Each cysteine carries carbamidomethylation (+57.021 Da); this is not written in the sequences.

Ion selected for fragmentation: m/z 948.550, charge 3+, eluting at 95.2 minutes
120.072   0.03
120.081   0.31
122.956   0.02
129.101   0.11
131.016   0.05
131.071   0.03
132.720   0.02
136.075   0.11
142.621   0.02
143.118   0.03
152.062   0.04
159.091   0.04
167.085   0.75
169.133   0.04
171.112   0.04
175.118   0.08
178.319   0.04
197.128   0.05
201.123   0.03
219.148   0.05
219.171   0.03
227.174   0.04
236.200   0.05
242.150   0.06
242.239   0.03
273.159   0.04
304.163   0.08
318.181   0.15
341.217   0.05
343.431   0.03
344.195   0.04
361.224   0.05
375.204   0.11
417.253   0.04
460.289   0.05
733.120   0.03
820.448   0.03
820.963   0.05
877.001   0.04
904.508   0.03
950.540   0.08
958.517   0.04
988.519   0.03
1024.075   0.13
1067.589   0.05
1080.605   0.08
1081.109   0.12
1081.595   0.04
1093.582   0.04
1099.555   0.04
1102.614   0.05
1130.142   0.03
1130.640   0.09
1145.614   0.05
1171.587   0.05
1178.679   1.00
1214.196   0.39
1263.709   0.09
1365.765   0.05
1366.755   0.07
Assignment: LGFVAPVLFFILALQTGLSGLRPEER (confidence 90%)
Modifications: none
Theoretical neutral mass: 2842.6109 Da
Explained intensity: 59%
Bonds covered: 13 of 25
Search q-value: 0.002
From protein: E3 ubiquitin-protein ligase RNF139 (RNF139, Q8WU17)
Residues: 323-348
Neutral mass: 2842.628 Da
Peak identities:
| m/z | ion |
|---|---|
| 1178.679 | y21^2 |
| 1214.196 | y22^2 |
| 120.081 | immonium F |
| 318.181 | b3 |
| 1024.075 | y18^2 |
| 1081.109 | y19^2 iso1 |
| 375.204 | internal GFVA |
| 1263.709 | y23^2 |
| 1130.640 | y20^2 iso1 |
| 1080.605 | y19^2 |
| 304.163 | y2 |
| 175.118 | y1 |
| 950.540 | y17^2 |
| 242.150 | internal LQ |
| 197.128 | internal PV |
| 1365.765 | y25^2 |
| 169.133 | internal PV-CO |
| 227.174 | internal IL |
| 171.112 | b2 |
| 417.253 | b4 |
| 877.001 | y16^2 |
| 1130.142 | y20^2 |
| 820.448 | y15^2 |
| 201.123 | internal LS |
| 143.118 | a2 |

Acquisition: Sample source (organism): Homo sapiens. Photo-affinity labeling with fully functionalized diazirine tags was used to compare the proteins captured by different tags and probes in human cells. Labeled proteins were enriched on streptavidin and quantified by TMT 10-plex proteomics. Click to biotin-azide, streptavidin enrichment, on-bead trypsin digestion, TMT10 labeling, high-pH fractionation, nanoLC on Orbitrap Fusion Lumos with MS3 quantification. The proteins were cleaved with trypsin. Fragmentation: HCD; instrument: Orbitrap Fusion Lumos.